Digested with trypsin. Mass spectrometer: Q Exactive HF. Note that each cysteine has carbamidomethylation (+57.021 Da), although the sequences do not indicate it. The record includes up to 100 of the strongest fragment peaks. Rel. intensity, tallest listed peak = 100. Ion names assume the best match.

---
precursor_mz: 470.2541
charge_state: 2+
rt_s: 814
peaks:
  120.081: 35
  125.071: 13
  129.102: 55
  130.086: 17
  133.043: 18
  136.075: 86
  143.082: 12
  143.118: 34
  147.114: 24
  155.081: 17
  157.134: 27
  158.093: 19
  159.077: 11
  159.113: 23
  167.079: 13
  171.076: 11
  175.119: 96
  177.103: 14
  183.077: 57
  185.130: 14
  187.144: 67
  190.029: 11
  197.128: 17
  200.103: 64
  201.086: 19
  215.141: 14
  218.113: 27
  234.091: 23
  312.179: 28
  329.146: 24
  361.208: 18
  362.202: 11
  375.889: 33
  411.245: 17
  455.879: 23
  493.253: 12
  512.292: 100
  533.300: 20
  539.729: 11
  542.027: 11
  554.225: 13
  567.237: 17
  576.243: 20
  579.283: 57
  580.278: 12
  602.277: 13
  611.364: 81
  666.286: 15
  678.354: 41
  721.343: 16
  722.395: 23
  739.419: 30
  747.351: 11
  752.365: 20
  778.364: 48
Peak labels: 175.119: y1, 312.179: y2, 411.245: y3, 512.292: y4, 611.364: y5, 739.419: y6, 201.086: b2, 329.146: b3, 158.093: y1-NH3, 722.395: y6-NH3, 361.208: y6-H2O++, 183.077: b2-H2O
Matches:
- [Acetyl]-SAQVTVHR 0.99
Modifications: acetylation on the N-terminus | Chemical formula: C39H66N14O13 | Error: +0.3 ppm | Backbone bonds with an ion: 6 of 7 | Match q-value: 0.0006 | Precursor neutral mass: 938.494 Da